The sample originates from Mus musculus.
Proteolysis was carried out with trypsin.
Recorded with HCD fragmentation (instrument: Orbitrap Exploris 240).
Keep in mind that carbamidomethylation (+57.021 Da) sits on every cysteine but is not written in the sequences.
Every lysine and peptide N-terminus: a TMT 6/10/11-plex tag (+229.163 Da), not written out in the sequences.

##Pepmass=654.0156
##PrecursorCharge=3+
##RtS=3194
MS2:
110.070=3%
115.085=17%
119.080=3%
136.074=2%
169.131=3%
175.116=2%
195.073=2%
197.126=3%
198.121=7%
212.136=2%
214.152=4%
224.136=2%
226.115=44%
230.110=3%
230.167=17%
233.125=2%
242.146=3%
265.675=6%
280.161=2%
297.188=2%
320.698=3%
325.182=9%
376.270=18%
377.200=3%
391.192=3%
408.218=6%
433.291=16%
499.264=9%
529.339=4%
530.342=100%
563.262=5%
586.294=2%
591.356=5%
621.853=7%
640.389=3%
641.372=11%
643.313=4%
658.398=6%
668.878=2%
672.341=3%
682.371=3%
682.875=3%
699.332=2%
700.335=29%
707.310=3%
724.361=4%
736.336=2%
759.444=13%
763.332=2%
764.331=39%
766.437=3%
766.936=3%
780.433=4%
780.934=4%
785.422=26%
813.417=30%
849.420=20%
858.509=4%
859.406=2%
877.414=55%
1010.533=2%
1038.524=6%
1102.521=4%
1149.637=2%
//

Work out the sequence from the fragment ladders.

Precursor: m/z 654.0156; charge: 3+; neutral mass: 1959.025 Da.

From the C-terminus, the y series, with water plus one proton (19.018) as its origin:
y1 376.270: +357.252 = K(+229.16)
y2 433.291: +57.021 = G
y3 530.342: +97.051 = P
y4 658.398: +128.056 = Q
y5 759.444: +101.046 = T
y6 858.509: +99.065 = V
From the final y ion to the full peptide (MH+): 1101.52 = an unassigned stretch

b ladder (N-terminus first), start = proton (1.007):
b1 377.200: +376.193 = M(+15.99) with the terminal +229.16
b ion 563.262: +186.062 = maybe W, or A + D, or E + G; order not shown
b ion 707.310: +144.048 = maybe G + S; order not shown
b ion 764.331: +57.021 = G
b ion 877.414: +113.083 = L/I
b ion 1102.521: +225.107 = maybe P + Q; order not shown

Together the steps give M[+15.9949]<186.062><144.048>GL<225.107>VTQPGK, with each open stretch written as its mass. Each L may be isoleucine.

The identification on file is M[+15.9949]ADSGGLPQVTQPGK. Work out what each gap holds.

AD weighs 186.064, for the gap of 186.062.
SG weighs 144.053, for the gap of 144.048.
PQ weighs 225.111, for the gap of 225.107.
Its calculated mass is 1959.050 Da, and the precursor gives 1959.025.

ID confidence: 0.99
Marked peaks:
m/z 376.270: y1
m/z 433.291: y2
m/z 530.342: y3
m/z 265.675: y3 2+
m/z 658.398: y4
m/z 759.444: y5
m/z 858.509: y6
m/z 377.200: b1
m/z 563.262: b3
m/z 707.310: b5
m/z 764.331: b6
m/z 877.414: b7
m/z 1102.521: b9
m/z 640.389: y4-H2O
m/z 641.372: y4-NH3
m/z 499.264: b3-CH4SO
m/z 586.294: b4-CH4SO
m/z 643.313: b5-CH4SO
m/z 700.335: b6-CH4SO
m/z 813.417: b7-CH4SO
m/z 859.406: b7-H2O
m/z 1038.524: b9-CH4SO
m/z 736.336: a6
m/z 849.420: a7
m/z 198.121: PQ-CO internal
m/z 226.115: PQ internal
m/z 230.110: TQ internal
m/z 325.182: PQV internal
m/z 230.167: tag ion